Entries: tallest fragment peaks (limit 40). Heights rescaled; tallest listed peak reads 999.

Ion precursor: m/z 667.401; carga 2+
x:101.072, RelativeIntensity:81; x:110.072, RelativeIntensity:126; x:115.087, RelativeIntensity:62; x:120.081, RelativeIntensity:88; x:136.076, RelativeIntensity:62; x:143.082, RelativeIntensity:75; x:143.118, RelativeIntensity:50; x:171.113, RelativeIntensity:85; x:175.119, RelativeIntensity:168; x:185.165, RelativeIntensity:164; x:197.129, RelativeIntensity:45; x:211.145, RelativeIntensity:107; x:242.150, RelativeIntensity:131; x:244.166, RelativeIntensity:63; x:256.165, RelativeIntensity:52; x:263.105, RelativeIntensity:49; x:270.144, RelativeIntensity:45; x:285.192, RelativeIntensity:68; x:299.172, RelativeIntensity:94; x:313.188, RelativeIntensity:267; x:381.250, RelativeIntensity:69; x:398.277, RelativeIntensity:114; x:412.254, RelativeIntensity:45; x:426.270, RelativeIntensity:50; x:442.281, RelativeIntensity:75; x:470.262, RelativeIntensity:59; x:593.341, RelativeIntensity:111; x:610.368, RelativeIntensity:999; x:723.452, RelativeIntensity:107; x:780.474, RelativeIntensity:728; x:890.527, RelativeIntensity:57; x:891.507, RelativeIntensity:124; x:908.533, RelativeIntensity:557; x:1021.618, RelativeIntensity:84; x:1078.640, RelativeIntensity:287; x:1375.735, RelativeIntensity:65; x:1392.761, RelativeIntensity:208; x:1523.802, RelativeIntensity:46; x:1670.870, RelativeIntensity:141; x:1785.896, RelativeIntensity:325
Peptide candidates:
#1 AALGLQGLPAGPLR, probability 0.99
Modifications: none
Molecular formula: C60H104N18O16
Calculated mass: 1332.7878 Da
Explained intensity: 74%
Source protein: 4-hydroxy-tetrahydrodipicolinate synthase (dapA2, A0ABY3YXS4)
Precursor neutral mass: 1332.787 Da
Residues the ladder does not order: P9-A10, G11-L13
Interpreted peaks:
101.072 → Imm-Q
115.087 → a2
143.082 → b2
143.118 → internal LG-CO
171.113 → internal LG
175.119 → y1
211.145 → internal LP
242.150 → internal LQ
256.165 → b3
285.192 → a4
299.172 → internal GLQ
313.188 → b4
398.277 → a5
412.254 → internal LGLQ
426.270 → b5
442.281 → y4
593.341 → b7-H2O
610.368 → y6
723.452 → y7
780.474 → y8
891.507 → y9-NH3
908.533 → y9
1021.618 → y10
1078.640 → y11

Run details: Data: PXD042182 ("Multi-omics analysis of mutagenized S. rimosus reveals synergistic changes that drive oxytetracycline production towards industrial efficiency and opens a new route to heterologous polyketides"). Species of origin: Streptomyces rimosus subsp. rimosus. Sample conditions: material: cells. Proteins were digested with trypsin. Analysis was carried out on Q Exactive HF. Fragment peaks have been charge-reduced to 1+ wherever their charge could be determined.